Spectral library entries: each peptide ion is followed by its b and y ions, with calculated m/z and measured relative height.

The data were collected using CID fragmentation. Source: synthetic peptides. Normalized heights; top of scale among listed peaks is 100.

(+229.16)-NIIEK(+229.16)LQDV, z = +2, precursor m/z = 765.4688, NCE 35
344.213 5 b1
457.297 7 b2
528.845 10 b5++
570.381 4 b3
585.387 9 b6++
593.866 2 y8++
649.416 24 b7++
699.424 7 b4
706.929 100 b8++
831.514 5 y5
960.556 6 y6
1056.682 1 b5
1073.640 8 y7
1169.766 1 b6
1186.724 3 y8

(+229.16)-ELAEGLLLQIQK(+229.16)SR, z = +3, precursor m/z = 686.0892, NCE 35
262.151 4 y2
310.208 2 y3++
359.213 36 b1
374.237 5 y4++
430.779 9 y5++
472.297 31 b2
494.809 11 y6++
543.334 32 b3
551.351 18 y7++
607.893 21 y8++
619.409 18 y3
664.435 24 y9++
672.377 51 b4
692.945 36 y10++
729.398 76 b5
747.467 38 y4
757.467 37 y11++
792.985 62 y12++
842.482 100 b6
849.527 100 y13++
860.552 39 y5
898.058 23 b12++
941.574 68 b13++
955.566 70 b7
988.610 38 y6
1068.650 21 b8
1101.694 27 y7
1196.709 10 b9
1214.778 11 y8
1309.793 4 b10
1384.884 3 y10
1437.851 1 b11
1513.926 2 y11

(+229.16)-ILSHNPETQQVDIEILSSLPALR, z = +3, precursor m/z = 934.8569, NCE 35
288.203 1 y2
343.254 9 b1
359.240 4 y3
372.224 1 y7++
397.740 6 b5++
428.766 5 y8++
456.293 84 y4
485.308 3 y9++
510.787 10 b7++
543.370 10 b3
549.830 3 y10++
561.311 11 b8++
569.377 37 y5
606.372 4 y11++
656.409 53 y6
663.885 9 y12++
680.429 18 b4
689.370 57 b10++
713.419 8 y13++
738.904 48 b11++
743.441 100 y7
794.472 37 b5
796.418 66 b12++
841.478 9 y15++
852.960 59 b13++
856.525 81 y8
892.002 27 y16++
917.481 82 b14++
956.523 5 y17++
969.609 37 y9
974.023 94 b15++
1005.049 9 y18++
1020.568 6 b7
1030.565 61 b16++
1062.071 4 y19++
1074.081 27 b17++
1098.652 38 y10
1117.597 5 b18++
1121.615 10 b8
1130.600 3 y20++
1174.139 39 b19++
1211.736 18 y11
1222.665 10 b20++
1230.658 9 y22++
1249.674 10 b9
1258.184 5 b21++
1326.763 44 y12
1377.732 4 b10
1425.831 14 y13
1476.801 6 b11
1553.890 6 y14
1591.828 4 b12
1704.912 3 b13
1782.996 3 y16

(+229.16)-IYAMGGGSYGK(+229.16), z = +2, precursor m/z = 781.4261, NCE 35
343.254 57 b1
376.276 14 y1
433.297 30 y2
506.318 61 b2
577.355 81 b3
596.361 23 y3
610.303 2 y10++
683.393 21 y4
708.395 60 b4
740.414 21 y5
765.417 27 b5
797.435 31 y6
822.438 17 b6
854.457 100 y7
879.460 16 b7
966.492 15 b8
985.497 64 y8
1056.535 66 y9
1129.555 10 b9
1186.576 7 b10
1219.598 100 y10

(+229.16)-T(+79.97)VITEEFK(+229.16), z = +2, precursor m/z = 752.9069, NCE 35
376.276 23 y1
411.184 35 b1
498.284 2 y6++
510.253 7 b2
523.344 54 y2
623.337 35 b3
652.387 45 y3
724.384 9 b4
781.429 28 y4
853.427 8 b5
882.477 93 y5
982.470 22 b6
995.561 85 y6
1094.630 100 y7
1129.538 8 b7

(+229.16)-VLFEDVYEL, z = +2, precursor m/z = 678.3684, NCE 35
261.145 7 y2
329.239 1 b1
424.208 17 y3
442.323 2 b2
523.276 1 y4
589.391 4 b3
638.303 4 y5
718.434 5 b4
767.346 2 y6
833.461 9 b5
914.414 2 y7
932.529 100 b6
1095.592 45 b7
1224.635 9 b8

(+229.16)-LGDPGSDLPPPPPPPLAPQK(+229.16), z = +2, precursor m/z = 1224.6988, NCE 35
376.276 3 y1
400.276 2 b2
515.303 88 b3
601.387 32 y3
635.890 13 y10++
669.377 1 b5
672.424 8 y4
684.416 2 y11++
732.942 11 y12++
756.409 2 b6
785.508 1 y5
871.436 92 b7
882.561 9 y6
967.551 9 y17++
979.614 21 y7
984.520 100 b8
1053.575 1 y19++
1076.667 59 y8
1081.573 24 b9
1173.719 60 y9
1178.625 12 b10
1270.772 88 y10
1275.678 9 b11
1367.825 36 y11
1372.731 7 b12
1464.878 56 y12
1469.784 2 b13
1577.962 19 y13
1776.973 3 b16
1780.021 1 y15
1848.010 8 b17
1934.095 29 y17

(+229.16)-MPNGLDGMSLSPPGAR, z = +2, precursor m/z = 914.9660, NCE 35
361.211 28 b1
400.230 2 y4
497.283 23 y5
572.306 3 b3
584.315 9 y6
629.328 5 b4
697.399 5 y7
734.864 7 y15++
742.412 6 b5
784.431 9 y8
857.439 78 b6
972.493 100 y10
1045.501 5 b8
1087.520 12 y11
1132.533 4 b9
1200.604 3 y12
1245.617 7 b10
1257.626 10 y13
1332.649 17 b11
1371.669 2 y14
1468.721 62 y15
1654.813 3 b15

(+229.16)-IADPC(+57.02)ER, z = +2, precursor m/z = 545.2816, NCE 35
175.119 3 y1
343.254 2 b1
414.291 1 b2
529.318 100 b3
561.245 87 y4
747.309 2 y6
786.402 1 b5
915.444 3 b6

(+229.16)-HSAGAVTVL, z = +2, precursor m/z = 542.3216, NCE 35
231.170 12 y2
327.182 8 b5++
332.218 8 y3
376.716 33 b6++
427.240 100 b7++
454.261 21 b2
476.774 92 b8++
525.298 4 b3
653.357 12 b5
752.425 42 b6
853.473 25 b7

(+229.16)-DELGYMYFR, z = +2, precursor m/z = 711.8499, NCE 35
322.187 7 y2
345.197 61 b1
474.240 59 b2
475.234 10 y7++
485.251 10 y3
539.755 2 y8++
587.324 28 b3
616.291 16 y4
644.345 38 b4
779.354 31 y5
807.409 83 b5
836.376 53 y6
938.449 100 b6
949.460 72 y7
1078.503 63 y8
1101.512 68 b7
1248.581 31 b8